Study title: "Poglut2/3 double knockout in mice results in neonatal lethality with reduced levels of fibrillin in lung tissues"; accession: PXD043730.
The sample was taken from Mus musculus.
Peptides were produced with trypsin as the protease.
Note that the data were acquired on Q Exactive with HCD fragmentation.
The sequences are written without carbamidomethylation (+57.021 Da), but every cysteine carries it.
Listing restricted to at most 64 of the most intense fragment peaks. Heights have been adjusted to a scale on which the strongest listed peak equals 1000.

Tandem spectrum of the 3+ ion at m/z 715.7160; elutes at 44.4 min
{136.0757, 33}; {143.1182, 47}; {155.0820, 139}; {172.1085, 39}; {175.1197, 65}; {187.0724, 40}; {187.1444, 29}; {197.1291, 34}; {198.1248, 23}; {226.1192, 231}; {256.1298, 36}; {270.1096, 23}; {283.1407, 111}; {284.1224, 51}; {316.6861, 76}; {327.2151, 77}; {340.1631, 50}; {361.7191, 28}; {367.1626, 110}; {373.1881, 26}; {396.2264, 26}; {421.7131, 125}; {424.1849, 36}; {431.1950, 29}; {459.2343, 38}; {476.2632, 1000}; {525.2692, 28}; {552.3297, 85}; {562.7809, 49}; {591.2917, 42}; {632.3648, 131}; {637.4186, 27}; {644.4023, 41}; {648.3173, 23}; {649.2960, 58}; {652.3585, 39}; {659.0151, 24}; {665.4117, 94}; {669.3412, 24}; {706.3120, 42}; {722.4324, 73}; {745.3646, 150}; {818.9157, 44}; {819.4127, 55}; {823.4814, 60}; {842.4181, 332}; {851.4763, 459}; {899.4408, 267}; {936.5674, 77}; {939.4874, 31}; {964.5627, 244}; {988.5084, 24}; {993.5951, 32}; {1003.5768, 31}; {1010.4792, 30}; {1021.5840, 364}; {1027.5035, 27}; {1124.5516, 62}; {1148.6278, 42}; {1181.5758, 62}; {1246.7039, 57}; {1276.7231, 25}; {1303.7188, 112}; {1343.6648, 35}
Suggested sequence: RGLPGALGEIGPQGPPGDPGFR
Confidence in the match: 0.99
Modified residues: none
Chemical formula: C95H149N29O28
Calculated mass: 2144.1127 Da
Mass error: +6.3 ppm
Intensity explained: 84%
Bond coverage: 15 of 21
From protein: Collagen alpha-2(IV) chain (Col4a2, P08122)
Observed mass: 2144.126 Da
Stretches of unproven order: R1-L3, P4-A6, P19-F21
Fragment ions: 155.0820 = int PG, 175.1197 = y1, 187.0724 = int GE, 198.1248 = int PQ-CO, 226.1192 = int PQ, 270.1096 = int PGD, 283.1407 = int GPQ, 327.2151 = b3, 340.1631 = int GPQG, 361.7191 = b8++, 367.1626 = int PPGD, 373.1881 = y7++, 396.2264 = int IGPQ, 421.7131 = y8++, 424.1849 = int PGDPG, 459.2343 = y4-NH3, 476.2632 = y4, 525.2692 = int PGALGE, 552.3297 = b6, 562.7809 = y11++, 591.2917 = y5, 637.4186 = a7, 648.3173 = y6, 652.3585 = b14++, 665.4117 = b7, 722.4324 = b8, 745.3646 = y7, 823.4814 = a9, 842.4181 = y8, 851.4763 = b9, 899.4408 = y9, 936.5674 = a10, 964.5627 = b10, 993.5951 = a11, 1003.5768 = b11-H2O, 1010.4792 = y10-NH3, 1021.5840 = b11, 1027.5035 = y10, 1124.5516 = y11, 1181.5758 = y12, 1246.7039 = b13, 1303.7188 = b14